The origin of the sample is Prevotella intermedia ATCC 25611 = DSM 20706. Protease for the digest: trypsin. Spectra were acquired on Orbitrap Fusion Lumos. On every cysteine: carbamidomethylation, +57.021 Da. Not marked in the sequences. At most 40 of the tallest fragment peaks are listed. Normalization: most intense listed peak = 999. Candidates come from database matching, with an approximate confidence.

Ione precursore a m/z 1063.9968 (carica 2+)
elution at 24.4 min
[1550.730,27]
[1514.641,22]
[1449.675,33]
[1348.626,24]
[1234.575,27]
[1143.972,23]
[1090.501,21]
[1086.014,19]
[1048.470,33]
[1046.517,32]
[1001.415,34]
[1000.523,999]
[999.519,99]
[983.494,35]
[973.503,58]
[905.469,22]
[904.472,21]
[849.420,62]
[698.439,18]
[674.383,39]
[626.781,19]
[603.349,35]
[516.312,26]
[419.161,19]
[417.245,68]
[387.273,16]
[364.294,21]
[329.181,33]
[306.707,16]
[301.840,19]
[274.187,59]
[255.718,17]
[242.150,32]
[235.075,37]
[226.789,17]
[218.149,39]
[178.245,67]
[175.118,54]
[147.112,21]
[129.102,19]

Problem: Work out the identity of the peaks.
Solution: [(129.102, "y1-H2O"), (147.112, "y1"), (218.149, "y2"), (242.150, "b2"), (329.181, "b3"), (417.245, "y4"), (516.312, "y5"), (603.349, "y6"), (674.383, "y7"), (904.472, "y9"), (905.469, "y9 isotope"), (1234.575, "y12"), (1348.626, "y13"), (1449.675, "y14"), (1550.730, "y15")]

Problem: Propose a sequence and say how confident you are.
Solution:
1. IQSM[+15.9949]TTTNTNDTEASVAQAK (0.99)

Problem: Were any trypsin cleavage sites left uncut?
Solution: No, none.